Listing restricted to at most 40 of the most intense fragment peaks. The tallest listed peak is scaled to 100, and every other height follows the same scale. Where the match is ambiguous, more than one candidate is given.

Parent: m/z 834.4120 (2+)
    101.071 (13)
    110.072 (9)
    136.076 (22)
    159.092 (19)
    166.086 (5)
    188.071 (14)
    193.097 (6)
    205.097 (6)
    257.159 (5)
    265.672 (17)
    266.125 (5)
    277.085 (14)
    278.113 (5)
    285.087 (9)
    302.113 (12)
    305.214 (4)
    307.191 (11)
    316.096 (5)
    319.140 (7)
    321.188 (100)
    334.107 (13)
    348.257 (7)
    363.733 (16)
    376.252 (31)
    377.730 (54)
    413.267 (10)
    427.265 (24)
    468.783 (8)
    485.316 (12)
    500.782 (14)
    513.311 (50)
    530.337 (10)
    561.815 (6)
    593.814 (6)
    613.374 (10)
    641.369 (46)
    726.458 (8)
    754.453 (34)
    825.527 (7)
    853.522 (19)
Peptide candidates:
* [+304.2071]-AHQLVM[+15.9949]EGYNW (prob. 0.99)
Mods: a TMTpro tag on the N-terminus and oxidation on M6
Formula: C69[13C]7H111N17[15N]2O21S
Backbone bonds with an ion: 9 of 10
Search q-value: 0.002
Order not shown by the fragments: E7-G8
Interpreted peaks:
    101.071 (13) <imm(Q)>
    110.072 (9) <imm(H)>
    136.076 (22) <imm(Y)>
    159.092 (19) <imm(W)>
    166.086 (5) <?>
    188.071 (14) <?>
    193.097 (6) <?>
    205.097 (6) <y1>
    257.159 (5) <?>
    265.672 (17) <?>
    266.125 (5) <internal-HQ>
    277.085 (14) <internal-M[+15.9949]E>
    278.113 (5) <internal-YN>
    285.087 (9) <?>
    302.113 (12) <y2-17>
    305.214 (4) <tag ion>
    307.191 (11) <?>
    316.096 (5) <internal-M[+15.9949]EG-18>
    319.140 (7) <y2>
    321.188 (100) <?>
    334.107 (13) <internal-M[+15.9949]EG>
    348.257 (7) <a1>
    363.733 (16) <?>
    376.252 (31) <b1>
    377.730 (54) <?>
    413.267 (10) <?>
    427.265 (24) <b5(2+)>
    468.783 (8) <?>
    485.316 (12) <a2>
    500.782 (14) <b6(2+)>
    513.311 (50) <b2>
    530.337 (10) <?>
    561.815 (6) <?>
    593.814 (6) <b8(2+)>
    613.374 (10) <a3>
    641.369 (46) <b3>
    726.458 (8) <a4>
    754.453 (34) <b4>
    825.527 (7) <a5>
    853.522 (19) <b5>

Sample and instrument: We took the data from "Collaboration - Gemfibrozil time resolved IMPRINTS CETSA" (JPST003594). Origin (species): Homo sapiens. The proteins underwent trypsin digestion. MS/MS on Q Exactive, fragmentation by HCD.